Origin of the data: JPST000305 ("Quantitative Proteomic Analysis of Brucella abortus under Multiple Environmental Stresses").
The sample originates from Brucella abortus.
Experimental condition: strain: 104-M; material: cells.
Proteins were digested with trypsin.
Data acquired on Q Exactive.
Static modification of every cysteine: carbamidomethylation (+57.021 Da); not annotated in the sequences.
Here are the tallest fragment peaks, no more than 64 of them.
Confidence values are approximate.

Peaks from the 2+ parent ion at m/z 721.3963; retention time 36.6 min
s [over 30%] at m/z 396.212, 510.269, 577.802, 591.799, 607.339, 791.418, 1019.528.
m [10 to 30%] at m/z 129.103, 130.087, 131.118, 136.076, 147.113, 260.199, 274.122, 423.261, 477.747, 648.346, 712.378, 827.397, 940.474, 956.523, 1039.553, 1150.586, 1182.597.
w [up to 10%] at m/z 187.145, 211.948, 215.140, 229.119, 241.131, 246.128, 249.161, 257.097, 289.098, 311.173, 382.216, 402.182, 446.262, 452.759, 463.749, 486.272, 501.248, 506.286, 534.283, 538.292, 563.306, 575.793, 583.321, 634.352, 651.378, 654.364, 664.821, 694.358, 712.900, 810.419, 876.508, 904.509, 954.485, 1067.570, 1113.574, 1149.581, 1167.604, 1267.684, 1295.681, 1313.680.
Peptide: LDTRPAHLDYLK - 99%
PTMs: none
Matched intensity: 64%
Bonds covered: 9 of 11
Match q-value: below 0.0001
Source protein: YCII-related domain-containing protein (BruAb1_1867, Q57B05)
Species: Brucella abortus
Observed mass: 1440.778 Da
Order not fixed by the main ion series: L1-D2, T3-R4
Ions assigned: 129.103 y1-H2O, 130.087 y1-NH3, 136.076 imm(Y), 147.113 y1, 229.119 b2, 260.199 y2, 396.212 b7++, 423.261 y3, 452.759 b8++, 486.272 b4, 510.269 b9++, 538.292 y4, 583.321 b5, 591.799 b10++, 607.339 y10++, 634.352 y5-NH3, 648.346 b11++, 651.378 y5, 654.364 b6, 791.418 b7, 876.508 a8, 904.509 b8, 956.523 y8, 1019.528 b9, 1182.597 b10, 1267.684 a11, 1295.681 b11